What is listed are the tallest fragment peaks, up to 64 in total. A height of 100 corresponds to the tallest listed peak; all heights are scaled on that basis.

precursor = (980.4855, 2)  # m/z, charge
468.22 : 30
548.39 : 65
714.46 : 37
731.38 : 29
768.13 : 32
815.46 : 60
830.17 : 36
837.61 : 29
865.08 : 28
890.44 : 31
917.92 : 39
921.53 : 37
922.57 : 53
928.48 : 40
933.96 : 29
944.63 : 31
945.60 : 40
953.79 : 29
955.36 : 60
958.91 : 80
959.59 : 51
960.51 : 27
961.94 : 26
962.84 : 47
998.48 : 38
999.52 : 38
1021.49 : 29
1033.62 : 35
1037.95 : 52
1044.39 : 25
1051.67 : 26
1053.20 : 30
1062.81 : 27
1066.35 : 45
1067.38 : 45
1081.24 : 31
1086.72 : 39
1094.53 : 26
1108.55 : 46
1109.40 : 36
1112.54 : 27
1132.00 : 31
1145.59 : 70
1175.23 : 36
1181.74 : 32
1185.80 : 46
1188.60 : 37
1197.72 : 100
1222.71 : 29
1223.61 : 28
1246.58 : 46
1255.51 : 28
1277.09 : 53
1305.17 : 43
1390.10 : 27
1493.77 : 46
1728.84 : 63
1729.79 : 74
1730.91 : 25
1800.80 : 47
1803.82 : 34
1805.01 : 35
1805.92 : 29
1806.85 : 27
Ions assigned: 998.48 is y8, 1145.59 is y9 +F, 1246.58 is y10 +T, 468.22 is b1 +(tmtpro)-Y, 714.46 is b3 +FV, 815.46 is b4 +T, 1222.71 is b7 +FPY, 1728.84 is b11, 944.63 is b5-H2O, 1223.61 is b7 iso1, 1729.79 is b11 iso1
Peptide: (tmtpro)-YFVTFPYPYMN(deam)GR
Match confidence: good, 85%
Precursor mass error: +0.2 ppm
Matched intensity: 20%
Protein's organism: Homo sapiens
Observed mass: 1958.956 Da

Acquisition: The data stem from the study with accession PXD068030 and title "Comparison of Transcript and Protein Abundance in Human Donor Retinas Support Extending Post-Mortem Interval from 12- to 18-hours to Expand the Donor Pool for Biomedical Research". The sample material stems from Homo sapiens. The enzyme used for digestion was trypsin. Spectra were acquired by CID fragmentation; the instrument was Orbitrap Eclipse. Fragments were measured at unit resolution, so match them within 0.5 m/z.